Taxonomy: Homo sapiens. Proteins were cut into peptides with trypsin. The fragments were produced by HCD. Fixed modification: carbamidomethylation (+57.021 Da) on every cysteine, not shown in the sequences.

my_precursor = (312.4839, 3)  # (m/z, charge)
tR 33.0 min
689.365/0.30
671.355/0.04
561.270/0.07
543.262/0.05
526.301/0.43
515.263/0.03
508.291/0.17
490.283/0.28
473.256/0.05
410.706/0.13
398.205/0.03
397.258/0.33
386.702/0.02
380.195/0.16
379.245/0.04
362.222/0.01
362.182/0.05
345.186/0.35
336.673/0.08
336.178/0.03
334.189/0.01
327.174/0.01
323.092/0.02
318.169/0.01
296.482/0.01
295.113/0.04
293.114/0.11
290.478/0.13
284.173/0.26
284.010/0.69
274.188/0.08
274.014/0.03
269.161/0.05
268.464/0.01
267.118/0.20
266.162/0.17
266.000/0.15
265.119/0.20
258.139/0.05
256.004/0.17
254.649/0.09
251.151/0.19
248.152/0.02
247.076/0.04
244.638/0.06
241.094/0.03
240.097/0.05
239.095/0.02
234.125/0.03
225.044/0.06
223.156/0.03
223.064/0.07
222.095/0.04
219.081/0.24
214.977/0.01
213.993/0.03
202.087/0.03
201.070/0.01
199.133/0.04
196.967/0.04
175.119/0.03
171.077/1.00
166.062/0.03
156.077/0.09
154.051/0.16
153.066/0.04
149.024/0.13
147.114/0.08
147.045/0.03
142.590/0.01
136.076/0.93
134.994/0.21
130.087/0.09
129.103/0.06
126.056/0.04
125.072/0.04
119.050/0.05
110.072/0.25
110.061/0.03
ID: N(+0.98)MYELHK
Certainty: 0.99
Modifications: deamidation on N1
Elemental formula: C41H62N10O13S
Precursor mass error: +8.6 ppm
Share of listed intensity explained: 54%
Protein: Eukaryotic translation initiation factor 3 subunit F (EIF3F, O00303)
Position in protein: 155-161
Observed mass: 934.430 Da
Peak identities: 110.072 (imm(H)); 129.103 (y1-18); 130.087 (y1-17); 136.076 (imm(Y)); 142.590 (y2^2); 147.114 (y1); 199.133 (y3^2); 219.081 (a2); 223.156 (LH-28 internal); 247.076 (b2); 251.151 (LH internal); 254.649 (y4-18^2); 265.119 (YE-28 internal); 266.162 (y2-18); 267.118 (MY-28 internal); 284.173 (y2); 293.114 (YE internal); 295.113 (MY internal); 336.178 (y5-18^2); 336.673 (y5-17^2); 345.186 (y5^2); 362.182 (ELH-18 internal); 379.245 (y3-18); 380.195 (ELH internal); 397.258 (y3); 410.706 (y6^2); 508.291 (y4-18); 526.301 (y4); 543.262 (YELH internal); 671.355 (y5-18); 689.365 (y5)